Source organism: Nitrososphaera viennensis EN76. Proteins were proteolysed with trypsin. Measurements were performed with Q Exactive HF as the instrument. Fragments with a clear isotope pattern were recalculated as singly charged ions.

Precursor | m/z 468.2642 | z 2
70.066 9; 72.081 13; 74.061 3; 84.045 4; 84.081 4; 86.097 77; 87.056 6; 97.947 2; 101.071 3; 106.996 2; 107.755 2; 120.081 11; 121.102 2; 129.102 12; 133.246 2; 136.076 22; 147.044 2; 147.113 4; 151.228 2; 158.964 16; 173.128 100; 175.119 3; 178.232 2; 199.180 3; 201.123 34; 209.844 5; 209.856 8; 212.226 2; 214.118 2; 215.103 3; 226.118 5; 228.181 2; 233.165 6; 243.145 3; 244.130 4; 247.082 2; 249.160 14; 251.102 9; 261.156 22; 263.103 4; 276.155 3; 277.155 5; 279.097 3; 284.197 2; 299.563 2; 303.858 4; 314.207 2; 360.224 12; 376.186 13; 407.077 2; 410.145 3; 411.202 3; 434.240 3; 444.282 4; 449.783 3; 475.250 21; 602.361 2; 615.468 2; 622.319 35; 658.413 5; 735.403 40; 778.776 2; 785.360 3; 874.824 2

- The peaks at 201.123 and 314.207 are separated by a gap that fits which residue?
  Subtraction gives 113.084, which matches the residue mass of leucine or isoleucine (L/I) (113.084).

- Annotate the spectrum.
  y1+ +K = 147.113 | y2+ +N = 261.156 | y3+ +V = 360.224 | y4+ +D = 475.250 | y5+ +F = 622.319 | y6+ +L = 735.403 | b2+ +SL = 201.123 | b3+ +L = 314.207 | y1-H2O+ = 129.102 | y2-H2O+ = 243.145 | y2-NH3+ = 244.130 | a2+ = 173.128 | int(VN) = 214.118 | int(DV) = 215.103 | int(FD) = 263.103 | int(LFD) = 376.186 | immonium V = 72.081 | immonium K-NH3 = 84.081 | immonium L/I = 86.097 | immonium N = 87.056 | immonium F = 120.081

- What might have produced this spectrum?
  SLLFDVNK (near certain)

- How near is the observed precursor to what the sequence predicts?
  Theoretical m/z = 468.2635, thus error = +1.6 ppm.

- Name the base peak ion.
  The signal at m/z 173.128 is annotated a2+: the first 2 residues (SL), charge 1+, minus CO.

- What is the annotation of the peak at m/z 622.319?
  That's y5+ at m/z 622.319, in other words the last 5 residues (FDVNK), charge 1+.

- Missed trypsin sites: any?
  Zero missed sites.